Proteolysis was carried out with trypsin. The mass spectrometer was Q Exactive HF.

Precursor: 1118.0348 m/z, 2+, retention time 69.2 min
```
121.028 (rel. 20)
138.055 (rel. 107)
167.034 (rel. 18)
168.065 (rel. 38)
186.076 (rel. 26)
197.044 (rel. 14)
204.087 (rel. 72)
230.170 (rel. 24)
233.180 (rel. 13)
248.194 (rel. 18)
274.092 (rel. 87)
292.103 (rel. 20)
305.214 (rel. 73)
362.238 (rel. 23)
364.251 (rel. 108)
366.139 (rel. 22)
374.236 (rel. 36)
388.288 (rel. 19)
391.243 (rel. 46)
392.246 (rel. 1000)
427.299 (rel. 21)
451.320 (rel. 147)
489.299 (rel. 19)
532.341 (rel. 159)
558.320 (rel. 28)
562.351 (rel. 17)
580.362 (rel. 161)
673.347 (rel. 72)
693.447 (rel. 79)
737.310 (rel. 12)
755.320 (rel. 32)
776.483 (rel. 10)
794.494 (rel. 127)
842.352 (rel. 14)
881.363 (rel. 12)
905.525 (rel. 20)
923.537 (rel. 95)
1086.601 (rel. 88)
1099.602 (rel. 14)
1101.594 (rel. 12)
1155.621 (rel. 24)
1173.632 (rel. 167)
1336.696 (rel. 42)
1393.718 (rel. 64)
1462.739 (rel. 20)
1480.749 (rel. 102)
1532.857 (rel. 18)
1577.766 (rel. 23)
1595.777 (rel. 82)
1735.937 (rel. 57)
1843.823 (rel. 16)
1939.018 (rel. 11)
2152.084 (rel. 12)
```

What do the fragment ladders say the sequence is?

Neutral mass 2234.055 Da (precursor m/z 1118.0348, 2+).

Reading from the C-terminal end, the y series starts at water plus a proton (19.018):
y1 451.320: +432.302 = K(+304.21)
y2 580.362: +129.042 = E
y3 693.447: +113.085 = L/I
y4 794.494: +101.047 = T
y5 923.537: +129.043 = E
y6 1086.601: +163.064 = Y
y7 1173.632: +87.031 = S
y8 1336.696: +163.064 = Y
y9 1393.718: +57.022 = G
y10 1480.749: +87.031 = S
y11 1595.777: +115.028 = D
y 1843.823: +248.046 = residues left unassigned
Subtracting the last y ion from MH+: 391.24 = S with the terminal +304.21

b series from the N-terminal end, starting value H+ (1.007):
b1 392.246: +391.239 = S with the terminal +304.21
b2 489.299: +97.053 = P
b 755.320: +266.021 = residues left unassigned
b 842.352: +87.032 = S

Across the two ladders, b 489.299 to the complement of y 1595.777: 150.99 = C(+47.98)

The matching peptide is [TMTpro]-SPC[Trioxidation]DSGYSYETIEK[TMTpro]; 2234.055 Da is its calculated mass. The ladders do not distinguish L from I.

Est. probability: 90%
Matched peaks: tag ion (305.214), a1 (364.251), b1 (392.246), y1 (451.320), b2 (489.299), y2-H2O (562.351), y2 (580.362), y3 (693.447), b4-H2O (737.310), b4 (755.320), y4-H2O (776.483), y4 (794.494), b5 (842.352), b6-H2O (881.363), y5-H2O (905.525), y5 (923.537), y6 (1086.601), y7-H2O (1155.621), y7 (1173.632), y8 (1336.696), y9 (1393.718), y10-H2O (1462.739), y10 (1480.749), y11-H2O (1577.766), y11 (1595.777), y13 (1843.823)